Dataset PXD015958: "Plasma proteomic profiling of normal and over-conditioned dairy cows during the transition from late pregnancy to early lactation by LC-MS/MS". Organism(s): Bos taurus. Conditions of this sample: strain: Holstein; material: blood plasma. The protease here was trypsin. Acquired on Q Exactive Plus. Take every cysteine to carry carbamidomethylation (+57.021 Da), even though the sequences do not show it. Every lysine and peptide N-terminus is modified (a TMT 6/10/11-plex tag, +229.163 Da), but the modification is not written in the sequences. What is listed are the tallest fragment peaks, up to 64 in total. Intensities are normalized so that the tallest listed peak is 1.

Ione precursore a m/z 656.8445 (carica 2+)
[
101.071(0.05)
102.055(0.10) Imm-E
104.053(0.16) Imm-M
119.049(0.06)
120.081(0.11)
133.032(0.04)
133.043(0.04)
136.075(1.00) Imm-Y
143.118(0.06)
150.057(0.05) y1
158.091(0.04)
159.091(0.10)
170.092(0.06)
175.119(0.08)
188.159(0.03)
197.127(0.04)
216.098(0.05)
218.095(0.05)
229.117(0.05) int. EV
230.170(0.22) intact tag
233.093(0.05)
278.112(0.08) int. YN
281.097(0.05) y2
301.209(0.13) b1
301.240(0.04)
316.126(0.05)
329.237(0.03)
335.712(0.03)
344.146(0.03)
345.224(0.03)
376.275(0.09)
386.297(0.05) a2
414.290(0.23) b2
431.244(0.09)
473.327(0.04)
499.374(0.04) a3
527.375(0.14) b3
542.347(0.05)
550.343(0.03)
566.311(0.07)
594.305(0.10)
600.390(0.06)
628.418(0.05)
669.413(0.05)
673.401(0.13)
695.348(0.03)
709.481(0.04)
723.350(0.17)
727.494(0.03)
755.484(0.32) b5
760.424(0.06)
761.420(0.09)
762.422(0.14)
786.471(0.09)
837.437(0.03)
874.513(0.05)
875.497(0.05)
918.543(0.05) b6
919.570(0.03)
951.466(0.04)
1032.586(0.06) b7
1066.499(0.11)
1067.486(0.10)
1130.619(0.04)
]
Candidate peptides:
1. ALLEVYNMM, probability 99%
Modifications: only the fixed ones
Molecular formula: C56[13C]4H98N11[15N]O16S2
Precursor mass error: -1.9 ppm
Cleavages seen: 7 of 8
Organism: Bos taurus
Measured neutral mass: 1311.674 Da
Order not shown by the fragments: E4-V5